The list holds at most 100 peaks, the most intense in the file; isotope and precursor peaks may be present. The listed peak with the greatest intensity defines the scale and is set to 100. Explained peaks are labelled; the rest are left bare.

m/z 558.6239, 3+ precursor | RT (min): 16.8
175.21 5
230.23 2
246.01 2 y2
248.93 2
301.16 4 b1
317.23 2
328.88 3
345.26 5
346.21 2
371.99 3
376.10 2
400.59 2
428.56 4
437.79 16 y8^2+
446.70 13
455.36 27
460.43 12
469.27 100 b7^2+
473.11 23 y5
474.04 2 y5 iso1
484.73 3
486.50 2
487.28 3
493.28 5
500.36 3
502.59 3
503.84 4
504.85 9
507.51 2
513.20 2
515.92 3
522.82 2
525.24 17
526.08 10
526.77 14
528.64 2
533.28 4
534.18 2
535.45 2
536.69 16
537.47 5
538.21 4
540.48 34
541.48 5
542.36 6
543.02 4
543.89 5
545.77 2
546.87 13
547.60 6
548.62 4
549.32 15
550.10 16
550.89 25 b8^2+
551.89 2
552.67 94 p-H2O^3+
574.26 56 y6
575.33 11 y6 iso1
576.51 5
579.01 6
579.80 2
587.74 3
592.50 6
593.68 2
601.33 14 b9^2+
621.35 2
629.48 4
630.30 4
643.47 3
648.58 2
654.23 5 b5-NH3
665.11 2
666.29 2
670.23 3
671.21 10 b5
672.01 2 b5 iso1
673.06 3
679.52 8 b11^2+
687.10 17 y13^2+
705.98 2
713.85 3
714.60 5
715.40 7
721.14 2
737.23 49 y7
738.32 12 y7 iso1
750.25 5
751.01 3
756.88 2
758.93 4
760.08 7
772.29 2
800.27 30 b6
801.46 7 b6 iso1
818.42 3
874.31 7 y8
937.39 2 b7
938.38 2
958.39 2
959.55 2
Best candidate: [TMT6plex]-AAQGNEHYTGVAAR
Estimated confidence: near certain
Formula: C68[13C]4H113N22[15N]O23; Calculated mass: 1672.8484 Da; Mass error: +0.9 ppm; Intensity explained: 54%; Cleavages seen: 8 of 13; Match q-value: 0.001; Peptide ends: one end was not made by the enzyme

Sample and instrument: Species listed for the study: Homo sapiens and Mus musculus. The sample: material: hippocampus; tmt channels: Ubqln2 knockout and wild type littermates mixed; method: TMT10-plex SPS-MS3, Orbitrap Fusion; fraction: 8. The protease here was trypsin. The fragments were produced by CID. The fragment scans are low resolution (about ±0.5 m/z).